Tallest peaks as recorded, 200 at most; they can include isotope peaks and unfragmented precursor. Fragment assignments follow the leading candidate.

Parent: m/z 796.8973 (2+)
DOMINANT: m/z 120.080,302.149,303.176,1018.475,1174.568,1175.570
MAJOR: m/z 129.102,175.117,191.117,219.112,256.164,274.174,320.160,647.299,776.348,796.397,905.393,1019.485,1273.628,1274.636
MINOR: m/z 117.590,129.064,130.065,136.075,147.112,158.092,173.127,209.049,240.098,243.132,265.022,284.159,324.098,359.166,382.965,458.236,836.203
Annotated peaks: 175.117 y1 +R, 303.176 y2 +Q, 647.299 y5 +TQD, 776.348 y6 +E, 905.393 y7 +E, 1018.475 y8 +L, 1174.568 y10 +GV, 1273.628 y11 +V, 219.112 b2 +FA, 320.160 b3 +T, 158.092 y1-NH3, 302.149 b3-H2O, 458.236 b5-H2O, 191.117 a2, 243.132 internal LE, 256.164 internal VGV, 120.080 F immonium, 1019.485 y8 13C, 1175.570 y10 13C, 1274.636 y11 13C
Peptide: FATVGVLEETQDQR
Assignment confidence: near certain, 99%
Mods: none
Theoretical neutral mass: 1591.7842 Da
Explained intensity: 72%
From protein: Putative Serine protease (NITMOv2_1350, A0A0K2G9Z8)
Residues: 39-52
Order not shown by the fragments: F1-A2, G5-V6, T10-D12

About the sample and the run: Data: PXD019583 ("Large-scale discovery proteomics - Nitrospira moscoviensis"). The biological source of the sample is Nitrospira moscoviensis. The sample: run type: fraction series; strain: M-1; genome: NZ_CP011801.1; material: cells; medium: NOB mineral salts medium with nitrite; setting: membrane bioreactor, steady state; extract: soluble protein fraction, high pH reversed-phase fractionated; fraction: high pH fraction 3. Protease: trypsin. MS/MS acquired on Q Exactive.